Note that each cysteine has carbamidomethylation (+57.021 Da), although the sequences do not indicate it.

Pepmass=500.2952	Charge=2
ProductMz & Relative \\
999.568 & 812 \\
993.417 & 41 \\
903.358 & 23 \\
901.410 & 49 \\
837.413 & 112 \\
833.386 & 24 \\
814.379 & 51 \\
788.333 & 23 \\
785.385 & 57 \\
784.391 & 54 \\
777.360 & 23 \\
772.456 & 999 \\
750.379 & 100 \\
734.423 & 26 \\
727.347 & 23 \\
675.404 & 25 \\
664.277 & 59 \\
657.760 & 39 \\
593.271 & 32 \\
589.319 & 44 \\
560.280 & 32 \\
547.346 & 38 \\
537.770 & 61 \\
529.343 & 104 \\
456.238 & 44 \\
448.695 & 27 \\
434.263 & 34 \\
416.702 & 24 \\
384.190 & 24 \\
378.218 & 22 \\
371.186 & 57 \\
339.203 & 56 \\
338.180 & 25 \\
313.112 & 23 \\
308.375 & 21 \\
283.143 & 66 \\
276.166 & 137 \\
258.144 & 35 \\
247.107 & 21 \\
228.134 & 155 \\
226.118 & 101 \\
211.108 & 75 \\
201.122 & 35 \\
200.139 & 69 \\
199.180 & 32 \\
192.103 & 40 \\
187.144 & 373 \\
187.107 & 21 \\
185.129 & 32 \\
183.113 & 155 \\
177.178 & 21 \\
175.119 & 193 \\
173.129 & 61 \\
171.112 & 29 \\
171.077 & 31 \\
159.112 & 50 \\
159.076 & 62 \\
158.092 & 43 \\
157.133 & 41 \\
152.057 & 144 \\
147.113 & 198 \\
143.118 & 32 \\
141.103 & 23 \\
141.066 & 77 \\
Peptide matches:
1) LNPQLSSLK 98%
PTMs: none
Elemental formula: C44H78N12O14
Precursor mass error: -0.2 ppm
Share of listed intensity explained: 30%
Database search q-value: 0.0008
Source protein: Nucleolar complex protein 3 homolog (C37H5.5, P91136)
Measured neutral mass: 998.576 Da
Order not shown by the fragments: L1-N2, S6-L8
Ion assignments: {"y1": 147.11, "a2": 200.14, "b2-NH3": 211.11, "b2": 228.13, "int. PQL": 339.20, "y7-NH3++": 378.22, "y4": 434.26, "y5": 547.35, "y6": 675.40, "y7": 772.46}

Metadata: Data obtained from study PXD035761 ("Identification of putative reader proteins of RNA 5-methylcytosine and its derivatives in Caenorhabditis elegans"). The origin of the sample is Caenorhabditis elegans. Conditions of this sample: material: whole worm lysate, RNA bait pulldown; time: gravid adult; medium: NGM plates with E. coli HB101. Proteolysis: trypsin. Analysis was carried out on Q Exactive. Note that fragments of known charge are reported as if singly charged.